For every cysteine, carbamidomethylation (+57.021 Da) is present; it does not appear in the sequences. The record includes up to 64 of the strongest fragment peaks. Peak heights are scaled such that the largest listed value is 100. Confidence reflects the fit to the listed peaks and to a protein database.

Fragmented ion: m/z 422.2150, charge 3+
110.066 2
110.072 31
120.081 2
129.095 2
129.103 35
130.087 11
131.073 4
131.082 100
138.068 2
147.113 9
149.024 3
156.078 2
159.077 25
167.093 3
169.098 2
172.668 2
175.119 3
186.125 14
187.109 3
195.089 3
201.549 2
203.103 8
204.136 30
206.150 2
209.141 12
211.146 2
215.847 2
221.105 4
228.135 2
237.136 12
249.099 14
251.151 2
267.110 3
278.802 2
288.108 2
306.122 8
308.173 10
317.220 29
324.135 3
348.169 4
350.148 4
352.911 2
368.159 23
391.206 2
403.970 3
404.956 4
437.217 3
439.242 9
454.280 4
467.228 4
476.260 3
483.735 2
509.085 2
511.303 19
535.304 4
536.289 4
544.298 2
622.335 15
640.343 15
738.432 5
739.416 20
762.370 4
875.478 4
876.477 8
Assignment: SATEHVQ(deam)GHLGK (99%)
Mods: deamidation on Q7 | Calculated monoisotopic mass: 1263.6208 Da | Precursor mass error: +1.9 ppm | Explained intensity: 78% | Bond coverage: 9 of 11 | Protein: Beta-adrenergic receptor kinase 1 (GRK2, P25098) | Residues: 127-138 | Protein's organism: Homo sapiens | Order taken from the database: S1-A2, T3-E4
Peak labels:
110.066 2 n/a
110.072 31 immonium H
120.081 2 n/a
129.095 2 n/a
129.103 35 y1-H2O
130.087 11 y1-NH3
131.073 4 n/a
131.082 100 a2
138.068 2 n/a
147.113 9 y1
149.024 3 n/a
156.078 2 n/a
159.077 25 b2
167.093 3 int GH-CO
169.098 2 n/a
172.668 2 n/a
175.119 3 n/a
186.125 14 y2-H2O
187.109 3 y2-NH3
195.089 3 int GH
201.549 2 n/a
203.103 8 n/a
204.136 30 y2
206.150 2 n/a
209.141 12 int HV-CO
211.146 2 n/a
215.847 2 n/a
221.105 4 n/a
228.135 2 n/a
237.136 12 int HV
249.099 14 int EH-H2O
251.151 2 int HL
267.110 3 int EH
278.802 2 n/a
288.108 2 n/a
306.122 8 n/a
308.173 10 int GHL
317.220 29 y3
324.135 3 int Q(deam)GH
348.169 4 n/a
350.148 4 int TEH-H2O
352.911 2 n/a
368.159 23 int TEH
391.206 2 n/a
403.970 3 n/a
404.956 4 n/a
437.217 3 int Q(deam)GHL
439.242 9 n/a
454.280 4 y4
467.228 4 int TEHV
476.260 3 n/a
483.735 2 n/a
509.085 2 n/a
511.303 19 y5
535.304 4 n/a
536.289 4 n/a
544.298 2 n/a
622.335 15 n/a
640.343 15 y6
738.432 5 n/a
739.416 20 y7
762.370 4 n/a
875.478 4 n/a
876.477 8 y8

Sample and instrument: Sample: Homo sapiens. Proteins were proteolysed with trypsin. Precursors were fragmented using HCD.